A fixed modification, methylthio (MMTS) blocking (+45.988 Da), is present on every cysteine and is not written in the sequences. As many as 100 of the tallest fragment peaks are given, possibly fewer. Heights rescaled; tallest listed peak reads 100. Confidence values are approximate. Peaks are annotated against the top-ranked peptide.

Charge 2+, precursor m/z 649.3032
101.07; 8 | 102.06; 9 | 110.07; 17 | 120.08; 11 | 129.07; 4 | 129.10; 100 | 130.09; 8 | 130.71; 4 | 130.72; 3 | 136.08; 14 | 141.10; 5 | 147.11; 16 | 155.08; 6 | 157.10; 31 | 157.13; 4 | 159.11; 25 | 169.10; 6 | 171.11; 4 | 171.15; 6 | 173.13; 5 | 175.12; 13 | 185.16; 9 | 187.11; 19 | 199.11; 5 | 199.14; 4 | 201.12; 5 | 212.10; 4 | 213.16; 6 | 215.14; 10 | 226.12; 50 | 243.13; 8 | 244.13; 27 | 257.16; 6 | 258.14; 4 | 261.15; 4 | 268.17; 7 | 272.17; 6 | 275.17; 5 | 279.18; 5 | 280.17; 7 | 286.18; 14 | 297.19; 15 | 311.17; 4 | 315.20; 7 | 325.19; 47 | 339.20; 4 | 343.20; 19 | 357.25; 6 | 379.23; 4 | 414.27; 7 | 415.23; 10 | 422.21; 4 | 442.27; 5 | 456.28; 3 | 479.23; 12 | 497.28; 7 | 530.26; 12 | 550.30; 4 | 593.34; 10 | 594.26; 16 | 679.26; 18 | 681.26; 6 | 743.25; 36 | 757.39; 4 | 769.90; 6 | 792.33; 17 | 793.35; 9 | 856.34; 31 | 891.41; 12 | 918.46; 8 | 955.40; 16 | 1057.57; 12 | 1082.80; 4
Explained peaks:
- 101.07: imm. Q
- 129.10: a2
- 130.09: y1-NH3
- 147.11: y1
- 157.10: b2
- 159.11: int. VS-CO
- 169.10: int. VS-H2O
- 171.15: int. VV-CO
- 185.16: int. VI-CO
- 187.11: int. VS
- 199.14: int. VV
- 213.16: int. VI
- 226.12: b3-H2O
- 244.13: b3
- 257.16: y2-H2O
- 258.14: y2-NH3
- 268.17: int. VSV-H2O
- 275.17: y2
- 286.18: int. VSV
- 315.20: a4
- 325.19: b4-H2O
- 343.20: b4
- 414.27: a5
- 415.23: y4-CH4SO
- 422.21: y3
- 442.27: b5
- 479.23: y4
- 530.26: y5-CH4SO
- 594.26: y5
- 679.26: y6-CH4SO
- 743.25: y6
- 792.33: y7-CH4SO
- 856.34: y7
- 891.41: y8-CH4SO
- 955.40: y8
First choice: GVSVVICN(deam)GM(ox)QK [very high, 99%]
PTMs: deamidation on N8 and oxidation on M10; Chemical formula: C52H92N14O18S3; Calculated mass: 1296.5876 Da; Bonds covered: 10 of 11; From protein: Delta-1-pyrroline-5-carboxylate synthase (LOC103511889, A0A3Q0J2Y8); Position in protein: 379-390; Organism: Diaphorina citri; Measured neutral mass: 1296.592 Da; Residues the ladder does not order: G1-V2

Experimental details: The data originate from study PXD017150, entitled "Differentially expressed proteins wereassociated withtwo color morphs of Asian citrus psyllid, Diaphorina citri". The origin of the sample is Diaphorina citri. The sample was digested using trypsin. The instrument used was Q Exactive.